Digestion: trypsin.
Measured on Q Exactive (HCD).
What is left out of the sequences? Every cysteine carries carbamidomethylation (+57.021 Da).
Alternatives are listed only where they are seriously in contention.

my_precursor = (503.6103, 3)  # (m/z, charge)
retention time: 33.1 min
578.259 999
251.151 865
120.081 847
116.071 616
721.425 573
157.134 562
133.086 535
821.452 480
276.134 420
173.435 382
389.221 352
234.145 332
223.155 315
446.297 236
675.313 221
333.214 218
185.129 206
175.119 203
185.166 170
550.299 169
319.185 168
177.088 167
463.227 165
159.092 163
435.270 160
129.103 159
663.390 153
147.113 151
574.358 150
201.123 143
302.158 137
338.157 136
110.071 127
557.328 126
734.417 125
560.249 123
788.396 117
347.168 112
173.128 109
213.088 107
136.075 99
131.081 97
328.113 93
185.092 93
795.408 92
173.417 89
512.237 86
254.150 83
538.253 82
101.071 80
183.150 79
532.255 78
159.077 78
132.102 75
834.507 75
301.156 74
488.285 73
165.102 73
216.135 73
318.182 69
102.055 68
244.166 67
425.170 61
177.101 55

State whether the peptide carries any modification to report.
No modifications to list.

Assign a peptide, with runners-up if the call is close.
HLPDDPLFQLVSK
Certainty: 99%
Competing matches: none

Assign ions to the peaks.
147.113 y1 | 234.145 y2 | 333.214 y3 | 446.297 y4 | 574.358 y5 | 721.425 y6 | 834.507 y7 | 251.151 b2 | 463.227 b4 | 578.259 b5 | 675.313 b6 | 338.157 b6(2+) | 788.396 b7 | 129.103 y1-18 | 216.135 y2-18 | 557.328 y5-17 | 560.249 b5-18 | 223.155 a2 | 185.092 internal-PD-28 | 213.088 internal-PD | 276.134 internal-FQ | 328.113 internal-PDD | 389.221 internal-LFQ | 425.170 internal-PDDP | 488.285 internal-FQLV | 538.253 internal-PDDPL | 101.071 Q immonium | 110.071 H immonium | 120.081 F immonium